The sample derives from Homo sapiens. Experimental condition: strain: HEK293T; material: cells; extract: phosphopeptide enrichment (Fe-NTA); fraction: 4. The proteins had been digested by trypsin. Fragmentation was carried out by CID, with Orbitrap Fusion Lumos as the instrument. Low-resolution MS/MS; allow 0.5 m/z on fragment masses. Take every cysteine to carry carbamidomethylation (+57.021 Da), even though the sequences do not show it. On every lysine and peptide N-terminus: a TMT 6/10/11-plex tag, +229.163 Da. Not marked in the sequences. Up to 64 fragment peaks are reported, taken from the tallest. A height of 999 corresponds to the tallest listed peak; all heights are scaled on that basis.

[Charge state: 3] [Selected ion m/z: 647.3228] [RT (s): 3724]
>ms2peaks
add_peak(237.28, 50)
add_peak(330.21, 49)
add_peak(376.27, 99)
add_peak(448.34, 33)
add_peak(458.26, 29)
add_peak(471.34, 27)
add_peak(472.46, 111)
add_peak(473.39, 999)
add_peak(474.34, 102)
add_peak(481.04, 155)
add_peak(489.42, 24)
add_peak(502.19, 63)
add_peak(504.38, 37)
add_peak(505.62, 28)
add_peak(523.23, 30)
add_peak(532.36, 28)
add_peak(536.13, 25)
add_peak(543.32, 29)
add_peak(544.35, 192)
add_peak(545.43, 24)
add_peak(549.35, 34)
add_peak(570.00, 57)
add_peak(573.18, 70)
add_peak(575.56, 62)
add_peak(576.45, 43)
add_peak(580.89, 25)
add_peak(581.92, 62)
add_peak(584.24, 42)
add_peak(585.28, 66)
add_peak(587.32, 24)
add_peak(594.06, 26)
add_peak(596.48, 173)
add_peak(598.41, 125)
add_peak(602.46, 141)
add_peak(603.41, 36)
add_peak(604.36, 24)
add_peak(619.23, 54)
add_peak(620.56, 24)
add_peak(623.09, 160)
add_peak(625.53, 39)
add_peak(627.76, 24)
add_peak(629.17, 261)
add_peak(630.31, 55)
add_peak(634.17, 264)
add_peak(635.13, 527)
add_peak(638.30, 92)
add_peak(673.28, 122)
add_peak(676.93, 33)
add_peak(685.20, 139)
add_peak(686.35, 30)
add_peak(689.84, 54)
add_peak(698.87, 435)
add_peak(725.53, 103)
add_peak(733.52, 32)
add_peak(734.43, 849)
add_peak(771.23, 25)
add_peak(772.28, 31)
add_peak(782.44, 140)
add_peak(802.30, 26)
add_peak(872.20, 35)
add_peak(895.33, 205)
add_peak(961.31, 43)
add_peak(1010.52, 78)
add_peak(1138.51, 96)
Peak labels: 376.27 -> y1, 473.39 -> y2, 544.35 -> y3, 802.30 -> y5, 523.23 -> y7^2+, 596.48 -> b3, 782.44 -> b4, 895.33 -> b5, 1010.52 -> b6, 1138.51 -> b7, 570.00 -> b7^2+, 634.17 -> b8^2+, 698.87 -> b9^2+, 734.43 -> b10^2+, 585.28 -> b8-H3PO4^2+, 685.20 -> b10-H3PO4^2+, 725.53 -> b10-H2O^2+, 673.28 -> y4 or y9^2+, 474.34 -> y2 iso1, 545.43 -> y3 iso1
Best hit: S(+79.97)AQWLDQEEAPK
How sure: 99%
PTMs: phosphorylation on S1
Mass error: -1.5 ppm
Protein: Histone-lysine N-methyltransferase SETMAR (SETMAR, Q53H47)
Location: 508-519
Measured neutral mass: 1938.947 Da
Order not shown by the fragments: S1-Q3